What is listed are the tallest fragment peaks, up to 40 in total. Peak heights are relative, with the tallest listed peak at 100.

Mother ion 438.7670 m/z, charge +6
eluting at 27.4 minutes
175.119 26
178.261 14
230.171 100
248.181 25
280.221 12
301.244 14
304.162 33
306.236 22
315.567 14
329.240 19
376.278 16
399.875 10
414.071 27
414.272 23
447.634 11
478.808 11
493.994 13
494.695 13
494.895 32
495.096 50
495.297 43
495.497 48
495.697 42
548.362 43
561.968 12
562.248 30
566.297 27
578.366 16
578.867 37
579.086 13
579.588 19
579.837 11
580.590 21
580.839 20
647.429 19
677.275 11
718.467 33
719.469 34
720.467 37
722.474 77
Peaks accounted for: 175.119 (y1 +R); 304.162 (y2 +E); 562.248 (y4 +EE); 677.275 (y5 +D); 566.297 (y7++ +PK(tmt)); 561.968 (y12+++); 315.567 (b2+++ +(tmt)-K(tmt)K(tmt)); 447.634 (b6+++); 230.171 (intact tag)
Top hit: (tmt)-K(tmt)K(tmt)PLGERPK(tmt)DEEER
Est. probability: 0.99
Molecular formula: C104[13C]16H203N27[15N]4O33; Theoretical neutral mass: 2626.5578 Da; Precursor mass error: +0.2 ppm; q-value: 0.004; Precursor neutral mass: 2626.558 Da; Order not shown by the fragments: K1-K2, P3-E6, P8-K9

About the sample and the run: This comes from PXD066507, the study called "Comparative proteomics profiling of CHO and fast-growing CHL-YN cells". Sampled organism(s): Cricetulus griseus. Conditions of this sample: tmt channels: CHO-K1-IgG cells, CHL-YN-IgG cells, lung tissue (triplicates); fraction: 24. Proteins were digested with trypsin. Acquisition details: instrument Orbitrap Fusion Lumos, fragmentation HCD.